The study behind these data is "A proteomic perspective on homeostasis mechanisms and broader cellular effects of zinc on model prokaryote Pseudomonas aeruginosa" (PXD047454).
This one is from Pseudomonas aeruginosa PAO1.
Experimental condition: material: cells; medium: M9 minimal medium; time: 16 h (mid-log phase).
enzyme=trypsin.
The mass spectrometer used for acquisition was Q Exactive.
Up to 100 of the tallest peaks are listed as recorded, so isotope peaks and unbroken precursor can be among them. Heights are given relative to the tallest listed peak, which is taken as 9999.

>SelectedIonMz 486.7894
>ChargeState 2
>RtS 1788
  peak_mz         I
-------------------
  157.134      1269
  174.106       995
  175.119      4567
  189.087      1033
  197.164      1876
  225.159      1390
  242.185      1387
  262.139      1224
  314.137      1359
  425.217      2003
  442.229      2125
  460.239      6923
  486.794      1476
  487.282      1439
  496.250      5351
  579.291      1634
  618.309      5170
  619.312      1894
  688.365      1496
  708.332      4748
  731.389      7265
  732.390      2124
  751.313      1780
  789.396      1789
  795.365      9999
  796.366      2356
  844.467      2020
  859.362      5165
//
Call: KLIASPTDK
Conf.: secure, 99%
Mods: none
Formula: C43H77N11O14
Theoretical neutral mass: 971.5651 Da
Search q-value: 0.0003
Source protein: L-glutamate/L-aspartate-binding protein (PA1342, Q9I402)
Location: 289-297
Taxon: Pseudomonas aeruginosa
Observed mass: 971.564 Da
Order not fixed by the main ion series: A4-S5, P6-T7, D8-K9
Annotation: 731.39 = y7+ | 460.24 = y4+ | 618.31 = y6+ | 442.23 = y4-H2O+ | 732.39 = y7+ M+1 | 844.47 = y8+ | 619.31 = y6+ M+1 | 225.16 = b2-NH3+ | 242.19 = b2+ | 262.14 = y2+